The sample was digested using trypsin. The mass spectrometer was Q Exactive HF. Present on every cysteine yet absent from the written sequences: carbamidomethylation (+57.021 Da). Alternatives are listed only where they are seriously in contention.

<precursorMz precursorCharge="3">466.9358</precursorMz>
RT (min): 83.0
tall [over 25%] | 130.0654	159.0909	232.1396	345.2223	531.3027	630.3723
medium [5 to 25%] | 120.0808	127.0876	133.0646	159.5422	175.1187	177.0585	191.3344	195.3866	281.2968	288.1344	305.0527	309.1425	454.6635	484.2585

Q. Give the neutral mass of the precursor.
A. That works out to 1397.786 Da: (m/z − 1.00728) × 3.

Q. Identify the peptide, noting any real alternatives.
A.
  TWTLPAVVWIGR	very high

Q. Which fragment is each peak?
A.
159.0909,immonium W
175.1187,y1
232.1396,y2
288.1344,b2
345.2223,y3
484.2585,b4-18
531.3027,y4
630.3723,y5

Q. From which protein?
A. Nephrocystin 3-like N-terminal domain-containing protein (ASPBRDRAFT_162737, A0A1L9U5M6), residues 1805 to 1816.

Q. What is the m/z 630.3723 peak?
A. The m/z 630.3723 peak is y5, meaning the last 5 residues (VWIGR), charge 1+.